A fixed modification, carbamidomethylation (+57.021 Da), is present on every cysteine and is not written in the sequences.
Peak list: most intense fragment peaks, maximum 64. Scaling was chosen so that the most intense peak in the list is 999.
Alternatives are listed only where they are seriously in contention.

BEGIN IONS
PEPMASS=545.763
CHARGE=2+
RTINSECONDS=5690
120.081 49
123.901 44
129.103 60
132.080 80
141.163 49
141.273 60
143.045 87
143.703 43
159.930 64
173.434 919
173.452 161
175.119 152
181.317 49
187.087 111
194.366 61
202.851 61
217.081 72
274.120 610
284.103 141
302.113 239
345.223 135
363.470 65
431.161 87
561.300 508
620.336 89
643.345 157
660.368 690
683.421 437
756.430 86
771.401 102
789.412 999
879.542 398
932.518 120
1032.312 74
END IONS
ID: DWEVSEGLR 99%
Mods: none
Chemical formula: C47H71N13O17
Calculated monoisotopic mass: 1089.5091 Da
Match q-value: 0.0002
Protein match: Outer dynein arm-docking complex subunit 1 (Odad1, Q3UX62)
Position in protein: 249-257
Measured neutral mass: 1089.511 Da
Identified fragments: y1+ at 175.119, int. SE at 217.081, a2+ at 274.120, b2-H2O+ at 284.103, b2+ at 302.113, y3+ at 345.223, b3+ at 431.161, y5+ at 561.300, y6-NH3+ at 643.345, y6+ at 660.368, y7-H2O+ at 771.401, y7+ at 789.412

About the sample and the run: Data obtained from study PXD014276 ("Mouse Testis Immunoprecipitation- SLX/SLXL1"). Organism: Mus musculus. Conditions of this sample: material: testis lysate; treatment: SLX/SLXL1 antibody immunoprecipitation. Proteolysis: trypsin. Peptides were fragmented with HCD.